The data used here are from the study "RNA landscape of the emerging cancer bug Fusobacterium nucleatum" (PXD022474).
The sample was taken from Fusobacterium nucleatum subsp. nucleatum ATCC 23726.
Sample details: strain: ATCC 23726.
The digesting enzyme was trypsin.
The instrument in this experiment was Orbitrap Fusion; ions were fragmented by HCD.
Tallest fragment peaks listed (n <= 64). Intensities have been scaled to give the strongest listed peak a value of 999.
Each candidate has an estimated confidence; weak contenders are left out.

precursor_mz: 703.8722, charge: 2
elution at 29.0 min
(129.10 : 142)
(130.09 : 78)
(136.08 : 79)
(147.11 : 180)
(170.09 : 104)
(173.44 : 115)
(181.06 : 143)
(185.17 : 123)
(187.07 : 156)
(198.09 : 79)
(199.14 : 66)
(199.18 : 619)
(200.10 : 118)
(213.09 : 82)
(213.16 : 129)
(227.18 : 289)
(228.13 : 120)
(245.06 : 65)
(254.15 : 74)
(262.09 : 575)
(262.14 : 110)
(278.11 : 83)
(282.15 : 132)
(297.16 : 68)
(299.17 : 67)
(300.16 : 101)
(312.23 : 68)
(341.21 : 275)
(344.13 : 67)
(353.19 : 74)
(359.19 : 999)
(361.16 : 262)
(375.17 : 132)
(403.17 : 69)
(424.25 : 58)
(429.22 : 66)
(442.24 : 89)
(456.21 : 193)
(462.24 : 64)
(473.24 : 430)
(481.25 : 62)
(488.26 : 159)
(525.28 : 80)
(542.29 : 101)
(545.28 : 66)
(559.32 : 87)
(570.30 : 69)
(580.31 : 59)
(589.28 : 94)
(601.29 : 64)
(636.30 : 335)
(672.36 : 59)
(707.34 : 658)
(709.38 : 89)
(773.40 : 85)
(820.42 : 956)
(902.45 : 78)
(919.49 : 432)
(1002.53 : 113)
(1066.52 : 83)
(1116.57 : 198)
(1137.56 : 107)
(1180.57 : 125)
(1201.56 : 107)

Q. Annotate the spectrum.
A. 147.11 y1; 262.14 y2; 359.19 y3; 473.24 y4; 636.30 y5; 707.34 y6; 820.42 y7; 919.49 y8; 1066.52 y9; 1180.57 y10; 227.18 b2; 341.21 b3; 488.26 b4; 129.10 y1-H2O; 130.09 y1-NH3; 456.21 y4-NH3; 1002.53 y9-CH4SO; 1116.57 y10-CH4SO; 570.30 b5-NH3; 199.18 a2; 185.17 int VL-CO; 213.09 int PD; 213.16 int VL; 228.13 int LN; 262.09 int NM[Oxidation]; 278.11 int YN; 361.16 int NM[Oxidation]V; 375.17 int LNM[Oxidation]; 462.24 int LAYN; 136.08 Imm-Y

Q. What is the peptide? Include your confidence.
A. LLNM[Oxidation]VLAYNPDK (high, 99%)